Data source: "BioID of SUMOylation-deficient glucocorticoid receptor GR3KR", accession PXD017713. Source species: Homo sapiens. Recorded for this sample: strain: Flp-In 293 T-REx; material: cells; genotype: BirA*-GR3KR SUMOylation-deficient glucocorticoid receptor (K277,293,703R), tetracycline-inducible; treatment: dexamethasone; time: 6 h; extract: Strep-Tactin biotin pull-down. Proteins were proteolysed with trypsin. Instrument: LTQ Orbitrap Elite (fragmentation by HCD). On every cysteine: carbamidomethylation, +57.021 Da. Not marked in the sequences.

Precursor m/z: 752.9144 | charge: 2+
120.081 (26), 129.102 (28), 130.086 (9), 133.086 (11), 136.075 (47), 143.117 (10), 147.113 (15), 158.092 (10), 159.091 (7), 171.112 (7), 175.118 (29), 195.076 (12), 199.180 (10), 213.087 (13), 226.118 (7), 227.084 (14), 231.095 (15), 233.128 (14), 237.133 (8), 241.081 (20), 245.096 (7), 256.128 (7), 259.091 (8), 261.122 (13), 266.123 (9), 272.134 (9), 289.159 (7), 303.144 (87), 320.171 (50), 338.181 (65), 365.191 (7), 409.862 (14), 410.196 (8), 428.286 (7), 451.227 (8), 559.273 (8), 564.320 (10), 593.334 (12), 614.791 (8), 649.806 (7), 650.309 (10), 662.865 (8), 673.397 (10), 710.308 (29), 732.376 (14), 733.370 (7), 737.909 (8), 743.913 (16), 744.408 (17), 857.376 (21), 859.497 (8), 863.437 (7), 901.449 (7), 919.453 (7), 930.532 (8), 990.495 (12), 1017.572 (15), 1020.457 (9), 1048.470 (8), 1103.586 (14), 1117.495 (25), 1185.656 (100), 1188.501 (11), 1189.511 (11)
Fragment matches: y13 1185.66, b2-NH3 303.14, b2 320.17, Imm-Y 136.08, y1 175.12, p-NH3++ 744.41, p-H2O++ 743.91, y11 1017.57, b11 1103.59, b10 990.50, y13++ 593.33, y7 673.40, int IG-CO 143.12, y1-NH3 158.09, y3-NH3 272.13, y10 930.53, b9-H2O++ 451.23, y14-NH3++ 662.87, y9 859.50, int IG 171.11, b7 733.37, int PAS 256.13, y3 289.16, b9 919.45, b9-H2O 901.45
Call: YRPASASVSALIGGR [almost certain, 99%]
Mods: none; Chemical formula: C65H109N21O20; Theoretical neutral mass: 1503.8158 Da; Precursor error: -1.0 ppm; Explained intensity: 49%; Cleavages seen: 11 of 14; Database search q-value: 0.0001